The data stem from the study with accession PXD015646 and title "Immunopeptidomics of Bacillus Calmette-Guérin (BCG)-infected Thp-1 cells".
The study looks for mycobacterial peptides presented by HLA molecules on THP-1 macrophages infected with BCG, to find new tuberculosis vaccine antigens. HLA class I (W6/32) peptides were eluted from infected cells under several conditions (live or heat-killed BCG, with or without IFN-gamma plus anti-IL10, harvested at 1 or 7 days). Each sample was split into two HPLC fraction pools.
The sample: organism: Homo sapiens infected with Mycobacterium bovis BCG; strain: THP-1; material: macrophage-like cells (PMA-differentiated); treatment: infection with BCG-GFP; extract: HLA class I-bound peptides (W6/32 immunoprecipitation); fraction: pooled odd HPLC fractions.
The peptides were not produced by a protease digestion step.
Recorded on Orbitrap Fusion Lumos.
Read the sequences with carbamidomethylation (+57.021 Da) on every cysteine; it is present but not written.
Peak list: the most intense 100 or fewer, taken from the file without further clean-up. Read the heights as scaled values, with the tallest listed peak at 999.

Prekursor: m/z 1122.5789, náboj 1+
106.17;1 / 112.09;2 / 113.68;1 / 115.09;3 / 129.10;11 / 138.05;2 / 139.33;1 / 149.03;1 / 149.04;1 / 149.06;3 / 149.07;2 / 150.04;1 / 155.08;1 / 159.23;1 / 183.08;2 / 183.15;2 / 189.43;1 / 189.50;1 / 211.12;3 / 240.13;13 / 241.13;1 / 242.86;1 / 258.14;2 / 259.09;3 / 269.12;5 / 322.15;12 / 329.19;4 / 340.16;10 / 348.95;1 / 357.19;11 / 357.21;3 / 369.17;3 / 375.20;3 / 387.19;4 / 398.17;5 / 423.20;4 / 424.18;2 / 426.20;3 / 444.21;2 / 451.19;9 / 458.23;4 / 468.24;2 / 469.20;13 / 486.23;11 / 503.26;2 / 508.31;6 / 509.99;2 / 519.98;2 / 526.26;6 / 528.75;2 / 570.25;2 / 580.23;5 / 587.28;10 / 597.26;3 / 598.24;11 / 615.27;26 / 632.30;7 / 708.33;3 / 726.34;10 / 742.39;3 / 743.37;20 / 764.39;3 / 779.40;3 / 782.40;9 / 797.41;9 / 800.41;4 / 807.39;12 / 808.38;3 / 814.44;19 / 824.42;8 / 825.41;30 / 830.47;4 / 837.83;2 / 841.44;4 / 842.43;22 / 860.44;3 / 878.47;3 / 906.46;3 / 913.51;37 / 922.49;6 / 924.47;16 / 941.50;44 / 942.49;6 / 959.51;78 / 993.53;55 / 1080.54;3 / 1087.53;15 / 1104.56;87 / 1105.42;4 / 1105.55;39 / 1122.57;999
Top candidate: EAREEKVVY (confident, 99%)
Mods: none; Chemical formula: C49H79N13O17; Calculated mass: 1121.5717 Da; Precursor error: -0.1 ppm; Matched intensity: 84%; Cleavages seen: 8 of 8; Protein: Coiled-coil domain-containing protein 71L (CCDC71L, Q8N9Z2); Position in protein: 34-42; Measured neutral mass: 1121.572 Da; Order taken from the database: none
Fragment assignments: 112.09 imm R-NH3; 240.13 internal EK-H2O; 258.14 internal EK; 259.09 internal EE; 329.19 a3; 357.19 b3; 357.21 internal EKV; 369.17 internal EEK-H2O; 387.19 internal EEK; 458.23 a4; 469.20 b4-NH3; 486.23 b4; 508.31 y4; 587.28 a5; 597.26 b5-H2O; 598.24 b5-NH3; 615.27 b5; 726.34 b6-NH3; 743.37 b6; 814.44 a7; 824.42 b7-H2O; 825.41 b7-NH3; 842.43 b7; 913.51 a8; 922.49 y7; 924.47 b8-NH3; 941.50 b8; 993.53 y8; 1104.56 parent-H2O; 1105.55 parent-NH3; 1122.57 parent